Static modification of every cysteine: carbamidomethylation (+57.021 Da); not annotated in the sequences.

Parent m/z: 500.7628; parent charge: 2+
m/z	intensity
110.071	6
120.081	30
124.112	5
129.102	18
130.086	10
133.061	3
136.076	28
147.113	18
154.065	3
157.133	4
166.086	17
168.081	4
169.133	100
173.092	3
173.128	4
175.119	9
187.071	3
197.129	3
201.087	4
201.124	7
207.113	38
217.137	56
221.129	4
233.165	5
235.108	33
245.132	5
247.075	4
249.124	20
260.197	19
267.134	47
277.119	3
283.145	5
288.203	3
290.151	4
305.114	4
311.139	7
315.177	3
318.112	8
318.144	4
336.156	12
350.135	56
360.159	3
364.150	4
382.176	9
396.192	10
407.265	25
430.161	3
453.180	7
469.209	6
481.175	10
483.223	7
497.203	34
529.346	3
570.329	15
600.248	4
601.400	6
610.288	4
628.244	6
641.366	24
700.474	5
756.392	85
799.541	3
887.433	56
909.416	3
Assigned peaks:
ion	m/z
y1	147.113
y2	260.197
y3	407.265
y4	570.329
y5	641.366
y6	756.392
y7	887.433
b2	245.132
b3	360.159
y1-H2O	129.102
y1-NH3	130.086
a2	217.137
int MDA	318.112
int DAY	350.135
int AYF	382.176
int MDAY	481.175
int DAYF	497.203
immonium F	120.081
immonium Y	136.076
Rank 1: LMDAYFIK (99%)
Theoretical neutral mass: 999.5099 Da | Precursor mass error: +1.1 ppm | Bond coverage: 7 of 7 | Precursor neutral mass: 999.511 Da | Residues whose order the peaks leave open: none

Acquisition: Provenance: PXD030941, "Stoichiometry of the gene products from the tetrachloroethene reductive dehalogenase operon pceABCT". Proteins were proteolysed with trypsin. The data come from Orbitrap Exploris 480.